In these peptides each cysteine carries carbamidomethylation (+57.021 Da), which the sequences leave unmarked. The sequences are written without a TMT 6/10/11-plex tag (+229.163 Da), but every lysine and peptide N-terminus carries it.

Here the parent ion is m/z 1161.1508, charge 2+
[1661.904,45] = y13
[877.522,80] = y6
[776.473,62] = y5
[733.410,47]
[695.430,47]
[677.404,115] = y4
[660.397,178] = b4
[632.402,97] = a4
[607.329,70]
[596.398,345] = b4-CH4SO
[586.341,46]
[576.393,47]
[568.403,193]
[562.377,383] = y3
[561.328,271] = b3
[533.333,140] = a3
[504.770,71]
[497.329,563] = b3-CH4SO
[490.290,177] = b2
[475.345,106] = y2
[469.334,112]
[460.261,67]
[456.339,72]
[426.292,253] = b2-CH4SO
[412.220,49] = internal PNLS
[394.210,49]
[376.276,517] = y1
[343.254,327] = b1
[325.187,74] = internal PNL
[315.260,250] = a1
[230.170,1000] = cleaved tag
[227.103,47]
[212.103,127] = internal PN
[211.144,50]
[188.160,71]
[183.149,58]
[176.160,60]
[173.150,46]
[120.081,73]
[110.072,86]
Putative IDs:
* LM[Oxidation]AVPNLSMLETVDSVK: 99%
PTMs: oxidation on M2
Molecular formula: C96[13C]8H179N21[15N]2O31S2
Calculated monoisotopic mass: 2320.2788 Da
Bonds covered: 10 of 16
Protein match: Pyridoxal phosphate homeostasis protein (Plpbp, Q9Z2Y8)
Location: 105-121
Precursor neutral mass: 2320.287 Da

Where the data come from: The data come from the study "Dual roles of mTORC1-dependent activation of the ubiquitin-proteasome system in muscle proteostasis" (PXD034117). Source species: Mus musculus. Conditions of this sample: material: skeletal muscle. The digestion used trypsin. Spectrometer: Q Exactive HF.